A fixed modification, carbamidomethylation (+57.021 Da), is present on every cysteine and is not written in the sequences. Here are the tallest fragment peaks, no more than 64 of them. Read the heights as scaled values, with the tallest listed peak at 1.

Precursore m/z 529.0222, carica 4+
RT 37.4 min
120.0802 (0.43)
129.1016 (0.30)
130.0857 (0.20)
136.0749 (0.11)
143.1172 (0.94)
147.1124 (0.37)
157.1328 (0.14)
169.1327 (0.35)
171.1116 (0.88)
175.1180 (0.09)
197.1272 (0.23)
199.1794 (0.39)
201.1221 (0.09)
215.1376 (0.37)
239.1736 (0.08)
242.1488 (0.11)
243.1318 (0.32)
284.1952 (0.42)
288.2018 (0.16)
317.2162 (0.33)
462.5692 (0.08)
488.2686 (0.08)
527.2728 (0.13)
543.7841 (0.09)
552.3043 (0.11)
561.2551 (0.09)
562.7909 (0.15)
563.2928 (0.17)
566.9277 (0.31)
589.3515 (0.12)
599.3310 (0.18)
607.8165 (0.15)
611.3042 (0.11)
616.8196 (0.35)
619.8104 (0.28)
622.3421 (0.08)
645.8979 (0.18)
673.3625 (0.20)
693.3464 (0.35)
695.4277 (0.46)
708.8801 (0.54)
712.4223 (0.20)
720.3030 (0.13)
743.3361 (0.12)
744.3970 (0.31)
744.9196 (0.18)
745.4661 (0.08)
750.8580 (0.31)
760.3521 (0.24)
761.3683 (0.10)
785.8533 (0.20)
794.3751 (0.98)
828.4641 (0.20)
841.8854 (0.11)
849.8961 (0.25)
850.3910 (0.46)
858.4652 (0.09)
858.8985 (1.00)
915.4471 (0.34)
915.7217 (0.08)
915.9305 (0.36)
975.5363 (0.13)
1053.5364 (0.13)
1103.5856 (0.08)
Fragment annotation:
* 120.0802 = immonium F
* 129.1016 = y1-H2O
* 130.0857 = y1-NH3
* 143.1172 = a2
* 147.1124 = y1
* 171.1116 = b2
* 215.1376 = int IE-CO
* 243.1318 = int IE
* 284.1952 = b3
* 317.2162 = y3
* 462.5692 = y12+++
* 527.2728 = y9++
* 562.7909 = y10++
* 563.2928 = y10++ iso1
* 611.3042 = y11-NH3++
* 619.8104 = y11++
* 693.3464 = y12++
* 750.8580 = y13++
* 785.8533 = y14-NH3++
* 794.3751 = y14++
* 849.8961 = y15-H2O++
* 850.3910 = y15-NH3++
* 858.8985 = y15++
* 915.4471 = y16++
* 1053.5364 = y9
Interpretation: IGLIESDFNAHNDRVDGIK
P(correct): 0.99
Chemical formula: C91H145N27O31 | Calculated mass: 2112.0600 Da | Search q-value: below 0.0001 | Source protein: Spectrin alpha chain (spc-1, Q21408) | Residues: 737-755 | Species: Caenorhabditis elegans | Observed mass: 2112.060 Da | Residues whose order the peaks leave open: I1-G2, H11-D16, G17-I18

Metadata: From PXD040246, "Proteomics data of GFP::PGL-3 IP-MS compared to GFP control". The sample comes from Caenorhabditis elegans. Sample conditions: material: embryos; treatment: heat stress (26 °C); extract: GFP-Trap immunoprecipitation. The peptides result from digestion with trypsin. Spectra were acquired by HCD fragmentation; the instrument was Orbitrap Exploris 480.